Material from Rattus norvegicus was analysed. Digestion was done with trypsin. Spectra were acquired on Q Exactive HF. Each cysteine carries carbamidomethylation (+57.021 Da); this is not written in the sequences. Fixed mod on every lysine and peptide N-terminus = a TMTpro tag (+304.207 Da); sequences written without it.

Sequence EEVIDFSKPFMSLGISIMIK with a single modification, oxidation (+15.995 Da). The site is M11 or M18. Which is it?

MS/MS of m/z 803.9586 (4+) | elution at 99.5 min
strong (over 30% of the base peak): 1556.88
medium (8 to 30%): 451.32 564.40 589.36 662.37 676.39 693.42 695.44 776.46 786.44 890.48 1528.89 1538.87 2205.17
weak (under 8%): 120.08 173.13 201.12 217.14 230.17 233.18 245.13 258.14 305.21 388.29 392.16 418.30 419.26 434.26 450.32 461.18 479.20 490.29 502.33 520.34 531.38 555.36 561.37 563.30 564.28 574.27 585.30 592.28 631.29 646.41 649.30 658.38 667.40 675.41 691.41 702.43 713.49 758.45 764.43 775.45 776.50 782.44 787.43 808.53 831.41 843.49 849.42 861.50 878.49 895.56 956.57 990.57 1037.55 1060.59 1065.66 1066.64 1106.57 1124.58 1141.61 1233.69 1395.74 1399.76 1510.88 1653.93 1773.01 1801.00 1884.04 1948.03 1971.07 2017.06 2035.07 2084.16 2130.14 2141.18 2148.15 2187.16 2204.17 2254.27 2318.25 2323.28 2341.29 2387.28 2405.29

The fragment evidence, y3 at 695.44, y5 at 895.56 and b14 at 2205.17, agrees with M11 but not with M18. With the modification at M11, the peptide reads EEVIDFSKPFM(+15.99)SLGISIMIK.

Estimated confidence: 99%
What each peak is: 451.32 y1; 564.40 y2; 695.44 y3; 808.53 y4; 895.56 y5; 1065.66 y7; 434.26 b1; 563.30 b2; 662.37 b3; 775.45 b4; 890.48 b5; 1037.55 b6; 1124.58 b7; 1556.88 b8; 1653.93 b9; 1801.00 b10; 1948.03 b11; 2035.07 b12; 2148.15 b13; 2205.17 b14; 2318.25 b15; 2405.29 b16; 1106.57 b7-H2O; 1538.87 b8-H2O; 1884.04 b11-CH4SO; 1971.07 b12-CH4SO; 2017.06 b12-H2O; 2084.16 b13-CH4SO; 2130.14 b13-H2O; 2141.18 b14-CH4SO; 2187.16 b14-H2O; 2341.29 b16-CH4SO; 2387.28 b16-H2O; 1528.89 a8; 1773.01 a10; 173.13 int SL-CO; 201.12 int SL; 245.13 int PF; 258.14 int SLG; 392.16 int PFM(+15.99); 479.20 int PFM(+15.99)S; 502.33 int SK-H2O; 520.34 int SK; 592.28 int PFM(+15.99)SL; 649.30 int PFM(+15.99)SLG; 782.44 int DFSK; 120.08 Imm-F; 305.21 intact tag